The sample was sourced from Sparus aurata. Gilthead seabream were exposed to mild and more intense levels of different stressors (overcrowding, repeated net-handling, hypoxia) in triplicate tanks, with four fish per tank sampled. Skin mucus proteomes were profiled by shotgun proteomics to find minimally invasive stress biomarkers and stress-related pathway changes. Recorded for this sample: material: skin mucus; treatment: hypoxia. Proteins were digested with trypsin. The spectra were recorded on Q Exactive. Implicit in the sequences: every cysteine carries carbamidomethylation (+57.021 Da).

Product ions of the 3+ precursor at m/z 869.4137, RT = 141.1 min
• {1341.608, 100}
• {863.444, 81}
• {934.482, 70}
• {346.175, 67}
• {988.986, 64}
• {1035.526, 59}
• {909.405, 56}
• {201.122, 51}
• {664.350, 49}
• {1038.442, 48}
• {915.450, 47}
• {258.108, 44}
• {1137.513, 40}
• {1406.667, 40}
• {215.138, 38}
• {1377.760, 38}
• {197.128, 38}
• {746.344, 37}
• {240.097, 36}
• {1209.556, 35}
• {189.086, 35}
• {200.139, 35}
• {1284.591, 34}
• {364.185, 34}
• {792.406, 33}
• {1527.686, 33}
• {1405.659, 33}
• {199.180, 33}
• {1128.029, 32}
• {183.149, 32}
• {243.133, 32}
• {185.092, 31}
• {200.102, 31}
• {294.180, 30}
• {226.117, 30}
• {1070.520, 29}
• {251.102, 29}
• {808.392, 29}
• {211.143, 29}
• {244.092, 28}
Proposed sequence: STYDYFTLAFRDGAYSLQDSTGK
How sure: fairly high
PTMs: none; Formula: C117H168N28O40; Precursor mass error: +8.4 ppm; Backbone bonds with an ion: 7 of 22; Organism: Sparus aurata
Assignments:
b2 189.086
y15++ 808.392
y17++ 915.450
y18++ 988.986
y19++ 1070.520
y20++ 1128.029
b10 1209.556
y14-NH3 1527.686
Apparently also in the isolation window: LSYVALDFEQEM(ox)QTAAQSSTLEK, 3+, precursor 869.08. Ions: b2 201.122, b3 364.185, y6 664.350, y7 792.406, y8 863.444, y9 934.482, y10 1035.526